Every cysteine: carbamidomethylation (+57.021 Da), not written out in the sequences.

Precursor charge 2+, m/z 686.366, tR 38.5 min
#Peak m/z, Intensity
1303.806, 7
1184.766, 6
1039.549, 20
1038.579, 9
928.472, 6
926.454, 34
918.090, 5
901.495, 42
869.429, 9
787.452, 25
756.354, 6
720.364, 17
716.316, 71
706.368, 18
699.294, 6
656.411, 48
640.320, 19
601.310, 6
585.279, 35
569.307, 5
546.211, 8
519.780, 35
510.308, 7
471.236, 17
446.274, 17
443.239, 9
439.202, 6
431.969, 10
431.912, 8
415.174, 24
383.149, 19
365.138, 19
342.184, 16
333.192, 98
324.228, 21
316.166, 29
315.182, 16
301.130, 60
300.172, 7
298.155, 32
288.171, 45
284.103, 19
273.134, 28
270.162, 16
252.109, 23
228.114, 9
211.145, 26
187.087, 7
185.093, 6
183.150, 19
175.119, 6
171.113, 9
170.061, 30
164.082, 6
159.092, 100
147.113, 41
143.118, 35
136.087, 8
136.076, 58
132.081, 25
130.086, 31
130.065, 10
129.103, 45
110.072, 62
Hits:
1) AVYHNMPLIWK: 99%
Modifications: none | Theoretical neutral mass: 1370.7169 Da | Cleavages seen: 8 of 10 | Neutral mass: 1370.717 Da | Stretches of unproven order: A1-V2, P7-L8
Fragment annotation: imm W = 159.092 | y2 = 333.192 | b6 = 716.316 | imm H = 110.072 | int YH = 301.130 | imm Y = 136.076 | y5 = 656.411 | y1-H2O = 129.103 | y7 = 901.495 | y1 = 147.113 | a2 = 143.118 | b5 = 585.279 | y8²⁺ = 519.780 | b8 = 926.454 | y1-NH3 = 130.086 | b3-H2O = 316.166 | int YH-CO = 273.134 | int PL = 211.145 | y6 = 787.452 | int YHN = 415.174 | int HN = 252.109 | int PLI = 324.228 | b9 = 1039.549 | int PL-CO = 183.150 | int HNM = 383.149 | y3 = 446.274 | b4 = 471.236 | y2-H2O = 315.182 | int MPL = 342.184 | b2 = 171.113 | a4 = 443.239 | int YHNM = 546.211 | int IW = 300.172 | int PLIW = 510.308 | y9²⁺ = 601.310 | b6-NH3 = 699.294

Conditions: The sample originates from Homo sapiens. The digesting enzyme was trypsin. Acquired with HCD fragmentation.